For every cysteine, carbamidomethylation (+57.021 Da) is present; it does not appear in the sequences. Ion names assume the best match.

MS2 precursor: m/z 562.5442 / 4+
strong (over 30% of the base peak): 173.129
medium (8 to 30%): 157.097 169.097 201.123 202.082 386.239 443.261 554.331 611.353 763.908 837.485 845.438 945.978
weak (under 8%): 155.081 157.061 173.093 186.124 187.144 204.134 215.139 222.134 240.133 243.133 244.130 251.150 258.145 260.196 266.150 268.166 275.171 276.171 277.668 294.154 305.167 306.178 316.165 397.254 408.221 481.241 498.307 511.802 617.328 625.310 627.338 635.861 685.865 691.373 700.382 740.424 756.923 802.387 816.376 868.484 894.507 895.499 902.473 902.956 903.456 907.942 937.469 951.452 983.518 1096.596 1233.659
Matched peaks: 157.097: int(GV) | 173.129: a2 | 201.123: b2 | 202.082: int(SN) | 215.139: int(LE-CO) | 240.133: b3-H2O | 243.133: int(LE) | 244.130: int(GVS) | 251.150: int(HL) | 258.145: b3 | 260.196: y2 | 294.154: int(GVH) | 305.167: y5-H2O++ | 397.254: y3 | 481.241: int(LETH) | 498.307: y4 | 617.328: y10++ | 627.338: y5 | 685.865: y11++ | 740.424: y6 | 763.908: y13++ | 802.387: b15-NH3++ | 845.438: y14++ | 868.484: y7 | 902.473: y15++ | 937.469: y16-NH3++ | 945.978: y16++ | 983.518: y8 | 1096.596: y9 | 1233.659: y10
Best match: SIGVSNYGVHHLDQLETHIK (confidence 0.99)
Modifications: none; Elemental formula: C99H155N29O31; Precursor mass error: +1.5 ppm; Explained intensity: 59%; Bonds covered: 16 of 19; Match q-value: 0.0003; Precursor neutral mass: 2246.148 Da

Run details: The sample under study is from Verticillium dahliae JR2. Recorded for this sample: strain: JR2; material: mycelium; medium: simulated xylem medium (liquid); time: 2 days. Digested with trypsin. The mass spectrometer used was Q Exactive HF, with HCD as the fragmentation method.